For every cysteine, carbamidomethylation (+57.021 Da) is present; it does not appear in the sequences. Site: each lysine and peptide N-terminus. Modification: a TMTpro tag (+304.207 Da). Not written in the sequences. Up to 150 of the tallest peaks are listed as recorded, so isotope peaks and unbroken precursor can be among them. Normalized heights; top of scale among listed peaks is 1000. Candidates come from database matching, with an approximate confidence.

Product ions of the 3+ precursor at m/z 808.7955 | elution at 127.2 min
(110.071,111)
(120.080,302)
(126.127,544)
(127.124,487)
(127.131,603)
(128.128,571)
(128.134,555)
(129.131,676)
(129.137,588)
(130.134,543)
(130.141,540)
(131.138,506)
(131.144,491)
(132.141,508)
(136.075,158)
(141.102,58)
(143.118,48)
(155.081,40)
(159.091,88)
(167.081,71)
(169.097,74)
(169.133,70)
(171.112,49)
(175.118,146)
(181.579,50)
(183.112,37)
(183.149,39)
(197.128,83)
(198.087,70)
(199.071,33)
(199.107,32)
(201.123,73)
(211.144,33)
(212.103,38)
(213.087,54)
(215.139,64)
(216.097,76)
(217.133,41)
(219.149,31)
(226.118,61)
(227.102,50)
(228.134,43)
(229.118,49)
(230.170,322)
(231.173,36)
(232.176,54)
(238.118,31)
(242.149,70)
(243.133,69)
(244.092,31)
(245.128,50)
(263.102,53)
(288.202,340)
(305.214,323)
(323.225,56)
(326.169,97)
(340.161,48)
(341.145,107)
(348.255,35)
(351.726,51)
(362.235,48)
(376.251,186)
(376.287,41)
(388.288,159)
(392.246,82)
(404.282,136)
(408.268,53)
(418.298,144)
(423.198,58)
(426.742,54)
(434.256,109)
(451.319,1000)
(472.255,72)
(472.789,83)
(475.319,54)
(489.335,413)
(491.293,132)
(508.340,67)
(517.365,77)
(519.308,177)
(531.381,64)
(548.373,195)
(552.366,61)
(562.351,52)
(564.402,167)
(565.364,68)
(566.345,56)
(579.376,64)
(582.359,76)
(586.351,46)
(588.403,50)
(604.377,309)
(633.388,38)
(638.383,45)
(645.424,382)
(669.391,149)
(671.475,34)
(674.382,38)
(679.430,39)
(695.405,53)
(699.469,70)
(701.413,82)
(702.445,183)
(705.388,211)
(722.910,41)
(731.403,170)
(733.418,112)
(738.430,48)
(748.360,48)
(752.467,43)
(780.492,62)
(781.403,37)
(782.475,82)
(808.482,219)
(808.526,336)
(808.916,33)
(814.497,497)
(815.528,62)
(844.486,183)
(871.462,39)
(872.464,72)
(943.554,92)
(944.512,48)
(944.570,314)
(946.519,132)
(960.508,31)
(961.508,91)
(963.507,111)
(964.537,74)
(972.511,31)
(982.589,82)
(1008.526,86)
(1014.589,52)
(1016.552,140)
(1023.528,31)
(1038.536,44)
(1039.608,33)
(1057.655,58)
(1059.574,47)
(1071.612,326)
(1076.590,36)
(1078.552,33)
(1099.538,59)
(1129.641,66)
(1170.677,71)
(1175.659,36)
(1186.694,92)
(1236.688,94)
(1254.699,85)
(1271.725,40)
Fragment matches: 126.13 reporter, 127.12 reporter, 127.13 reporter, 128.13 reporter, 128.13 reporter, 129.13 reporter, 129.14 reporter, 130.13 reporter, 130.14 reporter, 131.14 reporter, 131.14 reporter, 132.14 reporter, 175.12 y1, 198.09 int(GSA-H2O), 216.10 int(GSA), 226.12 int(PAG), 228.13 int(VGA), 288.20 y2, 305.21 whole tag, 326.17 int(PLD), 340.16 int(PAGN), 341.15 int(DPAG), 348.26 a1, 376.25 b1, 489.34 b2, 671.48 a4, 674.38 y6, 699.47 b4, 731.40 y7, 814.50 b5, 844.49 y8, 943.55 y9, 982.59 b7, 1014.59 y10, 1016.55 y21-NH3++, 1039.61 b8, 1071.61 y11, 1170.68 y12, 1236.69 b10-H2O, 1254.70 b10, 1271.73 y13
Potential peptides:
- ALPLDPAGNTVGAVIGSALDLR	confident, 99%
Molecular formula: C101[13C]7H183N27[15N]2O33
Precursor error: -2.6 ppm
Matched intensity: 51%
From protein: Putative E3 ubiquitin-protein ligase UNKL (Unkl, Q5FWH2)
Position in protein: 405-426
Species: Mus musculus
Observed mass: 2423.365 Da
Likely interfering peptide: VLQGLEIELQSQLSMK (3+), giving 451.32 y1, 517.37 b2, 582.36 y2, 645.42 b3, 669.39 y3, 702.45 b4, 782.48 y4, 815.53 b5, 944.57 b6, 1057.66 b7, 1186.69 b8

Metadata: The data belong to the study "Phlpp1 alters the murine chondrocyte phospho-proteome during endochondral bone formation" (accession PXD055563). The biological material was derived from Mus musculus. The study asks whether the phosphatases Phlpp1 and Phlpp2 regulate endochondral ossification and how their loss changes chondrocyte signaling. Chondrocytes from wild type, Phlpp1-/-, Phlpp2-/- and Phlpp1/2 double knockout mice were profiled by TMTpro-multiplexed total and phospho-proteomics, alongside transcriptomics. The sample: material: chondrocytes; extract: total protein (unenriched); fraction: 02. Protease used: trypsin. Data acquired on Orbitrap Fusion Lumos.